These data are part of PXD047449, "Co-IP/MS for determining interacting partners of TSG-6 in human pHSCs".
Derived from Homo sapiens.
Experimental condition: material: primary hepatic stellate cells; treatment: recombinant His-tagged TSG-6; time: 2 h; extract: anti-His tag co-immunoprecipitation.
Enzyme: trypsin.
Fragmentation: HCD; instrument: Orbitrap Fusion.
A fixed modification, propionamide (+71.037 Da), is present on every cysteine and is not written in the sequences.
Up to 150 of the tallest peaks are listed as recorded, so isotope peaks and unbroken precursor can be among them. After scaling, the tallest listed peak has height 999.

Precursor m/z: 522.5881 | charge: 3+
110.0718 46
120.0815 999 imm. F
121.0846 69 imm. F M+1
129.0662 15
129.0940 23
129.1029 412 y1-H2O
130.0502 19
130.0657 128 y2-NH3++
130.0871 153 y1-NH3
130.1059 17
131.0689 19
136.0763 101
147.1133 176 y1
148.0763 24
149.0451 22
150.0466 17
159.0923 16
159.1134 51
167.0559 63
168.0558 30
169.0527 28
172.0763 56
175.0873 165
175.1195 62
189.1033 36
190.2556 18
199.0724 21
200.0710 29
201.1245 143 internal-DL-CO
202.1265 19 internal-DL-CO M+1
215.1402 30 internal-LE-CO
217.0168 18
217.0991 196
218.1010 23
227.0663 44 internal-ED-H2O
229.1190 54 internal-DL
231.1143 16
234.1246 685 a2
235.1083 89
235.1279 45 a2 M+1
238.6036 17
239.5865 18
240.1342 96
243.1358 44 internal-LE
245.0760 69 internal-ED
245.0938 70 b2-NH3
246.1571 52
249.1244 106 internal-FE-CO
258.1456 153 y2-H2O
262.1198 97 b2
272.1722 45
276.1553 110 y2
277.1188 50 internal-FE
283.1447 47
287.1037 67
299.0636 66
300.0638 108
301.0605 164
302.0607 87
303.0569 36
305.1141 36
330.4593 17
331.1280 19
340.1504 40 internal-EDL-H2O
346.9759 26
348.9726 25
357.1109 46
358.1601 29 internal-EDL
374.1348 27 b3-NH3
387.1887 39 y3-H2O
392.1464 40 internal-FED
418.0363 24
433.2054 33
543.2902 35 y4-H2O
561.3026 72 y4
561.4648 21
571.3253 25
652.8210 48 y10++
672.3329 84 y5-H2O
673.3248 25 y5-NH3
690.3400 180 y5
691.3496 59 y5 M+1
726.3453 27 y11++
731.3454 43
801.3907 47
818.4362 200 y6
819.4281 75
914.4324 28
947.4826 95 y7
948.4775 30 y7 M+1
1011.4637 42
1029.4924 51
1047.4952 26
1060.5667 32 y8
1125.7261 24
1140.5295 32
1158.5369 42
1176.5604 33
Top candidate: NFEDLEKEREEK
Probability correct: 99%
Mods: none
Mass error: +3.5 ppm
Cleavages seen: 9 of 11
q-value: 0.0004
Protein match: Nexilin (NEXN, Q0ZGT2)
Residues: 188-199
Taxon: Homo sapiens